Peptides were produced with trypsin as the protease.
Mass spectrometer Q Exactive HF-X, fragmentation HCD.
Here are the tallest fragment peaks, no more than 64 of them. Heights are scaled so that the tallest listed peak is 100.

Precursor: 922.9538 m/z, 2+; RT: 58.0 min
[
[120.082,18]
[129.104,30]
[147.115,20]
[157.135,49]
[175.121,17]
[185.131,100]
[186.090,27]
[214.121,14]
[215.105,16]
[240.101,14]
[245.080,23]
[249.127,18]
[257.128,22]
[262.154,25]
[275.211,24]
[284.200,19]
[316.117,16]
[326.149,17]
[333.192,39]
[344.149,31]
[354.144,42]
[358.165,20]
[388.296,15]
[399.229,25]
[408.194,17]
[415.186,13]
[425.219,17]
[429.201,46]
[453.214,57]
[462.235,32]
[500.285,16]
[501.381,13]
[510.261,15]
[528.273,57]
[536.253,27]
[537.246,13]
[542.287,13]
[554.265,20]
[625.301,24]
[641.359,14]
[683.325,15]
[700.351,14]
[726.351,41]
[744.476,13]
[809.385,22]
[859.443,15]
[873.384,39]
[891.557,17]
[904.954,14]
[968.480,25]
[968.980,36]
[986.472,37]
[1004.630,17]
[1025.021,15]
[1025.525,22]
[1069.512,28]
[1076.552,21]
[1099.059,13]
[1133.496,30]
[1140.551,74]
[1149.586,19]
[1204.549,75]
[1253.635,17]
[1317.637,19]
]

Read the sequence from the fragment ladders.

Precursor (2+) at m/z 922.9538: neutral mass 1843.893 Da.

y series, reading in from the C-terminus, initial value water plus a proton (19.018):
y1 175.121: +156.103 = R
y2 262.154: +87.033 = S
y3 333.192: +71.038 = A
y4 462.235: +129.043 = E
y5 625.301: +163.066 = Y
y6 726.351: +101.050 = T
y7 873.384: +147.033 = M(+15.99)
y8 986.472: +113.088 = L/I
y10 1204.549: +218.077 = maybe A + M(+15.99), or M + S; order not shown
y11 1317.637: +113.088 = L/I
Last y -> MH+ (whole peptide): 527.26 = an unresolved gap

Start at 1.007 (a proton) and follow the b series from the N-terminus:
b2 185.131: +184.124 = maybe A + L/I; order not shown
b3 284.200: +99.069 = V
b4 399.229: +115.029 = D
b5 528.273: +129.044 = E
b6 641.359: +113.086 = L/I

What the steps support is [184.124 Da]VDEL[218.077 Da]LM[+15.9949]TYEASR; they leave the rest open. I and L are not distinguished.

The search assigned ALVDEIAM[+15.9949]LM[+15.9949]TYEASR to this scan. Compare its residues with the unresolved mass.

184.124 Da is AL, whose residues add up to 184.121.
218.077 Da is AM[+15.9949], whose residues add up to 218.073.
Total: 1843.870 Da calculated, 1843.893 Da from the precursor.

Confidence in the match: confident
Fragment matches:
mz,ion
157.135,a2
175.121,y1
185.131,b2
262.154,y2
284.200,b3
333.192,y3
344.149,int VDE
358.165,int DEI
399.229,b4
429.201,int DEIA
462.235,y4
510.261,b5-18
528.273,b5
625.301,y5
641.359,b6
726.351,y6
809.385,y7-64
873.384,y7
986.472,y8
1069.512,y9-64
1140.551,y10-64
1204.549,y10
1253.635,y11-64
1317.637,y11